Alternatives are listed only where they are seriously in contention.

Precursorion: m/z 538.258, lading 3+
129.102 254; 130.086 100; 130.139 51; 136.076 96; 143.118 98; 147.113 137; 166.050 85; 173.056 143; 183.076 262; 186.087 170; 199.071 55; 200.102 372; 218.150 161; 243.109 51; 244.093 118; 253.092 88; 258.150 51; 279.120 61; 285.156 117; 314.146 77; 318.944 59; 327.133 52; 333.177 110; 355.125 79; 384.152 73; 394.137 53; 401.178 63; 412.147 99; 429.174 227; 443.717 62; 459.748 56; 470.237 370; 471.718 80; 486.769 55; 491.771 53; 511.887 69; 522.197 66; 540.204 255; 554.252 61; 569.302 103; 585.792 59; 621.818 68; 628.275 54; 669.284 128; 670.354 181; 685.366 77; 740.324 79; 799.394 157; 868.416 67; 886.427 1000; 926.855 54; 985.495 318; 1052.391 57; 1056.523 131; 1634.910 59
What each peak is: {"886.427": "y8", "200.102": "b2", "470.237": "y4", "985.495": "y9", "183.076": "b2-NH3", "540.204": "b6-NH3", "129.102": "y1-H2O", "670.354": "y6", "186.087": "internal AN", "218.150": "y2", "799.394": "y7", "173.056": "internal DG", "147.113": "y1", "244.093": "internal QD", "285.156": "y5^2", "333.177": "y3", "569.302": "y5", "130.086": "y1-NH3", "253.092": "internal HD", "355.125": "b4-NH3", "314.146": "internal GANA", "868.416": "y8-H2O", "443.717": "y8^2", "585.792": "y11^2", "628.275": "b7", "243.109": "internal GAN"}
Suggested sequence: AQDGANAVSETVHDAK
Estimated confidence: high
Next best: -
Modifications: none
Calculated monoisotopic mass: 1611.7489 Da
Protein: Ankyrin-1-like isoform X1 (LOC113497879, A0A7E5VYS0)
Position in protein: 1810-1825
Observed mass: 1611.752 Da

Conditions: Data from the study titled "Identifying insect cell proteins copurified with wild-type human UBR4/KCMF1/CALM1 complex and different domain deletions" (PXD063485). Derived from Trichoplusia ni. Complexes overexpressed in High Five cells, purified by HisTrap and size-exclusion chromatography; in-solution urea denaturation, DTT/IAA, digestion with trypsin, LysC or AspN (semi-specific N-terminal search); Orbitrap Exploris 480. Recorded for this sample: strain: High Five cells; material: purified recombinant human UBR4/KCMF1/CALM1 complex with copurified insect proteins; extract: HisTrap affinity and size-exclusion purification. The enzyme used for digestion was trypsin. Instrument used: Orbitrap Exploris 480. Fragmentation used: HCD.